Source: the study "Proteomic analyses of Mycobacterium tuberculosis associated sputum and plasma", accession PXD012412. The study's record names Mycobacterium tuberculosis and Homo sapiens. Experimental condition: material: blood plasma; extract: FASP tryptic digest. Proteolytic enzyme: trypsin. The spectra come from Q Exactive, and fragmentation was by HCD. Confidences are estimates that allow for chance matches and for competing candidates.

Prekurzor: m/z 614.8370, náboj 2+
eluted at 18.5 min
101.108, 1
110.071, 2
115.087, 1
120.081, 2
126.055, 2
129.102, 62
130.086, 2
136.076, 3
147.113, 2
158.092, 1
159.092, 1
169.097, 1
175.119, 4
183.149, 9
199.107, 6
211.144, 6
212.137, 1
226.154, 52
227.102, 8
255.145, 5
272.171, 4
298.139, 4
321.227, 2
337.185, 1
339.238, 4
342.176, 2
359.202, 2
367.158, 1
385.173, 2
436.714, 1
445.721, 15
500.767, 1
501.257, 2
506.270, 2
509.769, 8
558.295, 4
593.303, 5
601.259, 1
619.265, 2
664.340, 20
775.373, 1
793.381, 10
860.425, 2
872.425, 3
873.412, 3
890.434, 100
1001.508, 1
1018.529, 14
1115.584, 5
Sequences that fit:
#1 IPKPEASFSPR (confidence 99%)
PTMs: none; Chemical formula: C56H89N15O16; Calculated monoisotopic mass: 1227.6612 Da; Precursor error: -1.4 ppm; Explained intensity: 79%; Cleavages seen: 10 of 10; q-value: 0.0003; Precursor neutral mass: 1227.659 Da; Residues the ladder does not order: none
Fragment annotation: y1 175.119, y2 272.171, y3 359.202, y4 506.270, y5 593.303, y6 664.340, y7 793.381, y8 890.434, y8^2 445.721, y9 1018.529, y9^2 509.769, y10 1115.584, y10^2 558.295, b2 211.144, b3 339.238, y1-17 158.092, y2-17 255.145, y3-17 342.176, y7-18 775.373, y8-18 872.425, y8-17 873.412, y8-18^2 436.714, y9-17 1001.508, y9-18^2 500.767, y9-17^2 501.257, b3-18 321.227, a2 183.149, internal PE-28 199.107, internal PK 226.154, internal PE 227.102, internal PEA 298.139, internal PEAS 385.173, imm K 101.108, imm F 120.081